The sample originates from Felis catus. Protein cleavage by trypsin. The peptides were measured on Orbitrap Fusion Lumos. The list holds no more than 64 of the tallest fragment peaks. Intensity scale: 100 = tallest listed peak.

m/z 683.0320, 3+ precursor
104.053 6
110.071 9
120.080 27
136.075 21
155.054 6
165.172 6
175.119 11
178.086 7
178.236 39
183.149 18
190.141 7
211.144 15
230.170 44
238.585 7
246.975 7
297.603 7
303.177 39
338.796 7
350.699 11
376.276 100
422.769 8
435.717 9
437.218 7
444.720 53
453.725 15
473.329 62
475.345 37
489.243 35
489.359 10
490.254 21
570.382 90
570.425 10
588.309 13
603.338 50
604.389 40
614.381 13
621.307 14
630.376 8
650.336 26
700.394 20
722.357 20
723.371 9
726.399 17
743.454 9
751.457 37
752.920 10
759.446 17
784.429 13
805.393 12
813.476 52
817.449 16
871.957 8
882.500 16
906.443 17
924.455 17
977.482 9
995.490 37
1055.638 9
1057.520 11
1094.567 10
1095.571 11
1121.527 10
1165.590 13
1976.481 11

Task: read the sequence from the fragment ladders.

The 3+ precursor at m/z 683.0320 corresponds to a neutral mass of 2046.074 Da.

y ions, from the C-terminus, starting at water plus a proton (19.018):
y1 376.276: +357.258 = K(+229.16)
y2 475.345: +99.069 = V
y3 604.389: +129.044 = E
y4 751.457: +147.068 = F
y5 882.500: +131.043 = M
What remains between the final y ion and the whole peptide (MH+)? 1164.58 = a gap, not read here

The b-ion series, read from the N-terminus, with a start of 1.007 (one proton):
b 621.307: +620.300 = a gap, not read here
b 722.357: +101.050 = T
b 924.455: +202.098 = a mass that would fit T + T
b 995.490: +71.035 = A
b 1094.567: +99.077 = V
b 1165.590: +71.023 = A

Combined: [620.300]T[202.098]AVAMFEVK(+229.16). These steps give only the mass of each gap.

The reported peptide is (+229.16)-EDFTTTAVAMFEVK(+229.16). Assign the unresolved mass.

- (+229.16)-EDF: calculated 620.301, observed 620.300
- TT: calculated 202.095, observed 202.098
Whole peptide: calculated 2046.075 Da, measured 2046.074.

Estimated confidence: 0.99
Marked peaks: 376.276 is y1 | 230.170 is intact tag | 604.389 is y3 | 475.345 is y2 | 751.457 is y4 | 995.490 is b7 | 120.080 is Imm-F | 722.357 is b4 | 924.455 is b6 | 906.443 is b6-H2O | 882.500 is y5 | 621.307 is b3 | 1165.590 is b9 | 805.393 is b5-H2O | 1095.571 is b8 isotope | 1094.567 is b8 | 977.482 is b7-H2O | 104.053 is Imm-M